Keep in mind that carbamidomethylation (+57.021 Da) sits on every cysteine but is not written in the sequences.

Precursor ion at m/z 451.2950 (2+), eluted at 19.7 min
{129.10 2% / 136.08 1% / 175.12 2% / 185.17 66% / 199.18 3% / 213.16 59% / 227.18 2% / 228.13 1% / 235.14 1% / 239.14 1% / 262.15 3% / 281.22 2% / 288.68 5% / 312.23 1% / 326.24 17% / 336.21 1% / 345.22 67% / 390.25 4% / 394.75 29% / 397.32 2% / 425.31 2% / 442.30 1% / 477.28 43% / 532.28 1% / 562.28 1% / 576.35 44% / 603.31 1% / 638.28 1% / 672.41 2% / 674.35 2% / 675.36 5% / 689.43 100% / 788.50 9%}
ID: IVLVSKSR - confident, 99%
Calculated monoisotopic mass: 900.5757 Da; Share of listed intensity explained: 95%; Precursor neutral mass: 900.575 Da
Peak labels:
- y1+, 175.12
- a2+, 185.17
- b2+, 213.16
- y4++, 239.14
- y2+, 262.15
- y5++, 288.68
- VLV internal, 312.23
- b3+, 326.24
- y6-H2O++, 336.21
- y6++, 345.22
- y3+, 390.25
- y7++, 394.75
- a4+, 397.32
- b4+, 425.31
- y4+, 477.28
- y5+, 576.35
- y6-NH3+, 672.41
- y6+, 689.43
- y7+, 788.50

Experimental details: The sample: run type: standard. Fragmented by HCD. The peptides are synthetic standards.